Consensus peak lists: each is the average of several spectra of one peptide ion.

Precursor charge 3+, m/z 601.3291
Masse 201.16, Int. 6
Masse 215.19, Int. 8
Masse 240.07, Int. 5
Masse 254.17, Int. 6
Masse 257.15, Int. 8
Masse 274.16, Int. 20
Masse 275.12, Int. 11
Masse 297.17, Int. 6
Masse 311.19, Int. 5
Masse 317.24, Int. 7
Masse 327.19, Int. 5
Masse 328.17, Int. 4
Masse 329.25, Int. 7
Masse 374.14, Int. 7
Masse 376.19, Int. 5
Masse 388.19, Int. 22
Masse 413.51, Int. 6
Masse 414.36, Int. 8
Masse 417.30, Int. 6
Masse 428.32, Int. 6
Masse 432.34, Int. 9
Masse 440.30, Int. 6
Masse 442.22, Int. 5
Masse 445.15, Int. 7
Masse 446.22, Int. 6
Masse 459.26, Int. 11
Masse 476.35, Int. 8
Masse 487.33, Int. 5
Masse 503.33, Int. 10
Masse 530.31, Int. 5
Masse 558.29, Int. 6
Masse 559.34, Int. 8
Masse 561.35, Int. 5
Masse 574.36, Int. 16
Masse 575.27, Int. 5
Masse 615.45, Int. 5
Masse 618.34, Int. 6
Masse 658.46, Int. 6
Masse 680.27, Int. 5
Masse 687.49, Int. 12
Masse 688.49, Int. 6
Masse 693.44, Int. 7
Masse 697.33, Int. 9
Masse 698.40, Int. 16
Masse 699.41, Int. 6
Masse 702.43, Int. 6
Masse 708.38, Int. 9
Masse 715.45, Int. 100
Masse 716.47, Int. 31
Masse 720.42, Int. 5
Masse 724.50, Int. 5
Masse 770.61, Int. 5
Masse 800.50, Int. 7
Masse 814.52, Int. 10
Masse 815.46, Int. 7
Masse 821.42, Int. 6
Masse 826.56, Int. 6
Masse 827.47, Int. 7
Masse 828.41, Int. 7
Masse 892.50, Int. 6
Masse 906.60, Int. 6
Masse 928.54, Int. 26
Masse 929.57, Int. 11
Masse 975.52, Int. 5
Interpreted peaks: y3 +GLK at 317.24, y4 +N(+0.98) at 432.34, y5 +A at 503.33, y6 +A at 574.36, y7 +L at 687.49, y8 +L at 800.50, y9 +Q at 928.54, b5 at 559.34, b6 +V at 658.46, b10++ at 558.29, y4-H2O at 414.36, b2-H2O at 201.16, y6 isotope at 575.27, y7 isotope at 688.49, y9 isotope at 929.57
Putative peptide: MSLNLVSEQLLAAN(+0.98)GLK
Estimated confidence: near certain, 99%
Theoretical neutral mass: 1800.9655 Da
Share of listed intensity explained: 24%
Protein: Metalloprotease TldD (tldD, P0AGG8)
Position in protein: 1-17
Taxon: Escherichia coli
Order not shown by the fragments: M1-L5, S7-E8, G15-K17

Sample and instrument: Organism of origin: Escherichia coli. Fragmented by HCD. Fragments were measured at unit resolution, so match them within 0.5 m/z.